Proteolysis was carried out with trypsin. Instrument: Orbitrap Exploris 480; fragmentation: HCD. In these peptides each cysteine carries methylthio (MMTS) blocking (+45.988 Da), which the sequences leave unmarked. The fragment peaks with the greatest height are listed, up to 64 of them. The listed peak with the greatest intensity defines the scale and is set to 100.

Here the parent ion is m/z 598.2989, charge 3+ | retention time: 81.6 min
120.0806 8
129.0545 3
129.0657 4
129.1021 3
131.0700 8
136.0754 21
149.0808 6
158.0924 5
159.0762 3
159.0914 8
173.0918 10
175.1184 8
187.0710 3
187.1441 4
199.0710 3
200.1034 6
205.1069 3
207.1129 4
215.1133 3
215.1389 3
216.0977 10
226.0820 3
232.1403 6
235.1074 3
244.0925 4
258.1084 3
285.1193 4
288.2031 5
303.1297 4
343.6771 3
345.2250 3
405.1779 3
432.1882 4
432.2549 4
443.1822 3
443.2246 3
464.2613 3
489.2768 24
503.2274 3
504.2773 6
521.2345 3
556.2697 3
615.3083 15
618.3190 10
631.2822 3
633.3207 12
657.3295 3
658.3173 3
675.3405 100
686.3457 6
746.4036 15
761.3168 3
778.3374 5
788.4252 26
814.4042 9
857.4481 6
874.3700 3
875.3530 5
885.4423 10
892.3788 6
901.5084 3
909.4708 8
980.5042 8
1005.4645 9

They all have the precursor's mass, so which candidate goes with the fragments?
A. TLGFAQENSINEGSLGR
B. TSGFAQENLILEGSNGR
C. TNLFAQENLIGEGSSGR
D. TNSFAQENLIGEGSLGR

D
The b and y ions that match come to 7 for A, 2 for B, 4 for C and 15 for D.

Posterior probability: 99%
Interpreted peaks: {"immonium F": 120.08, "y1-NH3": 158.09, "internal-GE-CO": 159.08, "y1": 175.12, "internal-GE": 187.07, "b2-NH3": 199.07, "internal-AQ": 200.10, "internal-SF-CO": 207.11, "y2-NH3": 215.11, "b2": 216.10, "internal-EN-H2O": 226.08, "y2": 232.14, "internal-SF": 235.11, "internal-EN": 244.09, "internal-QE": 258.11, "b3-H2O": 285.12, "b3": 303.13, "y3": 345.23, "b4-H2O": 432.19, "y4": 432.25, "y5": 489.28, "b5-H2O": 503.23, "b5": 521.23, "y6": 618.32, "b6-H2O": 631.28, "y7-H2O": 657.33, "y7-NH3": 658.32, "y7": 675.34, "b7": 778.34, "y8": 788.43, "b8-H2O": 874.37, "b8-NH3": 875.35, "b8": 892.38, "y9": 901.51, "b9": 1005.46}